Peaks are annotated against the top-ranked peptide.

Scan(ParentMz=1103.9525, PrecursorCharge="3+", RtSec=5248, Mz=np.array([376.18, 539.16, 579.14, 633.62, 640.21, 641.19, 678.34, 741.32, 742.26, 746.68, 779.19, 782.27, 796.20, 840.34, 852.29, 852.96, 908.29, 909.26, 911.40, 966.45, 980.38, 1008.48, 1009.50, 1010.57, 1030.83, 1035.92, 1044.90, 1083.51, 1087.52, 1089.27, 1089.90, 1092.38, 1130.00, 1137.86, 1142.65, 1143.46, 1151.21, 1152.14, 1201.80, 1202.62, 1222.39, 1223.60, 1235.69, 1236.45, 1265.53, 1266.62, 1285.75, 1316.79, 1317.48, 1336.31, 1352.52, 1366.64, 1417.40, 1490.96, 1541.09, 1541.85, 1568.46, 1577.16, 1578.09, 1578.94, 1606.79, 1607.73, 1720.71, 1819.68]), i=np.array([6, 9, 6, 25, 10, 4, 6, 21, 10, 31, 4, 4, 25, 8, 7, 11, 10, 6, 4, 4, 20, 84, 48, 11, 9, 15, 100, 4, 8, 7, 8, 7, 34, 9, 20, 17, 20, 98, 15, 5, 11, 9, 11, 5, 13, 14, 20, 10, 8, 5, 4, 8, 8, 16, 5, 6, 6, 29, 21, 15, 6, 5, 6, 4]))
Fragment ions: {"y1 +K(tmt)": 376.18, "y2 +Y": 539.16, "y3 +T": 640.21, "y4 +T": 741.32, "y5 +V": 840.34, "y6 +A": 911.40, "y7 +P": 1008.48, "y9 +LT": 1222.39, "y13": 1606.79, "y18^2+": 1201.80, "y19^2+ +E": 1266.62, "y20^2+ +T": 1316.79, "y21^2+ +V": 1366.64, "b3 +(tmt)-TFT": 579.14, "b4 +V": 678.34, "b5 +T": 779.19, "b6 +E": 908.29, "b7 +K(tmt)": 1265.53, "b7^2+": 633.62, "b9^2+ +PE": 746.68, "b10^2+ +V": 796.20, "b11^2+ +I": 852.96, "b14^2+ +D(-h2o)AS": 980.38, "b15^2+ +E": 1044.90, "b19^2+": 1235.69, "b17-18^2+": 1142.65, "b15-17^2+ or b15-18^2+": 1035.92, "y3 M+1": 641.19, "y4 M+1": 742.26, "b6 M+1": 909.26, "y7 M+1": 1009.50, "y13 M+1": 1607.73}
Top candidate: (tmt)-TFTVTEK(tmt)PEVID(-h2o)ASELTPAVTTYK(tmt) - moderate / (tmt)-TFTVTEK(tmt)PEVIDAS(-h2o)ELTPAVTTYK(tmt) - very low / (tmt)-TFTVTEK(tmt)PEVIDASE(-h2o)LTPAVTTYK(tmt) - very low
Too few site-determining ions to place the modification firmly.
Protein: Immunoglobulin G-binding protein G (spg, P06654); Observed mass: 3308.836 Da

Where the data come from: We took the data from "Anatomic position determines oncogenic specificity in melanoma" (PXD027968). Species of origin: Homo sapiens. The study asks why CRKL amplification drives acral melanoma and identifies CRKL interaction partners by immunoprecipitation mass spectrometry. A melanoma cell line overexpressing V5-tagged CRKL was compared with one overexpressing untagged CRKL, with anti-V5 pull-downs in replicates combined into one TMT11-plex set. Sample conditions: strain: WM3918; material: melanoma cells; genotype: CRKL overexpression; extract: anti-V5 immunoprecipitation; multiplexed groups: V5-tagged CRKL bait (6 replicates) and untagged CRKL control (5 replicates). Digestion was done with trypsin. Spectra from Orbitrap Fusion Lumos, fragmentation method CID. Low-resolution MS/MS; allow 0.5 m/z on fragment masses.